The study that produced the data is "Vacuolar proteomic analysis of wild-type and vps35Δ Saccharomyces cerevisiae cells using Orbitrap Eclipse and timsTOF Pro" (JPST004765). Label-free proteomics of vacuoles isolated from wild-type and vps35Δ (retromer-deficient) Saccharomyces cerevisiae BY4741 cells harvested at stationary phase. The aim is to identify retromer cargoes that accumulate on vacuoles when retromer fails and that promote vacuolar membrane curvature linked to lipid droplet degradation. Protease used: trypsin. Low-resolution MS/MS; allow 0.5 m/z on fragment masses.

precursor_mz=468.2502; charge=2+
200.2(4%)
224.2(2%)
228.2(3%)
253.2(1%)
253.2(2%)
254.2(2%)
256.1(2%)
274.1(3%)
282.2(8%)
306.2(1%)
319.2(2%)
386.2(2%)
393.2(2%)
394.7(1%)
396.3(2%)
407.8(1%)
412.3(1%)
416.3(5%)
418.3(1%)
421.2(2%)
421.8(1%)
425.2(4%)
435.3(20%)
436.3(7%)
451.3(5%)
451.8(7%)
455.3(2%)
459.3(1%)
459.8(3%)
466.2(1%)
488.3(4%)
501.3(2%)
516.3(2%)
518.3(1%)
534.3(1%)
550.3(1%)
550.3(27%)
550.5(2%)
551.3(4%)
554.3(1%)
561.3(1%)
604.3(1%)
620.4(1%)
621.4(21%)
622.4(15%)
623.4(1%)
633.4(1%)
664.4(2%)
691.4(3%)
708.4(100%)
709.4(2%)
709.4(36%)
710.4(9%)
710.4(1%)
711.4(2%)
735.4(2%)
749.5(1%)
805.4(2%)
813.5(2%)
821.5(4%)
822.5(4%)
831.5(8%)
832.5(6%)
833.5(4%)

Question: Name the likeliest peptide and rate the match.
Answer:
1. LGGSADFLR | confident

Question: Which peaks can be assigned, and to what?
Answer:
200.2: a3
228.2: b3
435.3: y3
436.3: y3 isotope
550.3: y4
621.4: y5
691.4: y6-NH3
708.4: y6
709.4: y6 isotope

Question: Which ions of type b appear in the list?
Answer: b3.

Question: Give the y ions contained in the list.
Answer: y3, y4, y5 and y6.

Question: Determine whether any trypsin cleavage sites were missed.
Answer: Missed sites: 0.